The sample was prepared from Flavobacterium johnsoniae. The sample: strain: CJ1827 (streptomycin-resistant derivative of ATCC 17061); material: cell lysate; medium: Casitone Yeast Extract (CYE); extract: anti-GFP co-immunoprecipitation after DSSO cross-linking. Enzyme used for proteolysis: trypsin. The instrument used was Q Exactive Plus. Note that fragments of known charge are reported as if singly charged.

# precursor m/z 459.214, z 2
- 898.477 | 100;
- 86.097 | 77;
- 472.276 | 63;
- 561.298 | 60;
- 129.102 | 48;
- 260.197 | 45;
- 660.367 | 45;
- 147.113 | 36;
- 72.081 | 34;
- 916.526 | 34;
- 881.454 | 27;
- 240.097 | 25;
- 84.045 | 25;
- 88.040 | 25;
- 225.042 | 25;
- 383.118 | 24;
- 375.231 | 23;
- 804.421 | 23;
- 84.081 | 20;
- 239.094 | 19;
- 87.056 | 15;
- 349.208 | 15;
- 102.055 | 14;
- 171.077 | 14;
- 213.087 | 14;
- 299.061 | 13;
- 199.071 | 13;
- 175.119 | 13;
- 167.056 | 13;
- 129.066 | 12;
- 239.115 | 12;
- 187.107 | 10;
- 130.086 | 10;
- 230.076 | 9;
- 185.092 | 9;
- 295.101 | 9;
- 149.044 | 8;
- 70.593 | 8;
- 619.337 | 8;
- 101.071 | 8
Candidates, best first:
* ESDNPDLK: 0.99
Calculated monoisotopic mass: 916.4138 Da | Share of listed intensity explained: 41% | Cleavages seen: 4 of 7 | Protein's organism: Flavobacterium johnsoniae | Observed mass: 916.413 Da | Residues the ladder does not order: E1-N4
Fragment annotation: 84.045 E-H2O immonium, 84.081 K-NH3 immonium, 86.097 L/I immonium, 87.056 N immonium, 88.040 D immonium, 102.055 a1, 129.102 y1-H2O, 130.086 y1-NH3, 147.113 y1, 199.071 b2-H2O, 260.197 y2, 375.231 y3, 472.276 y4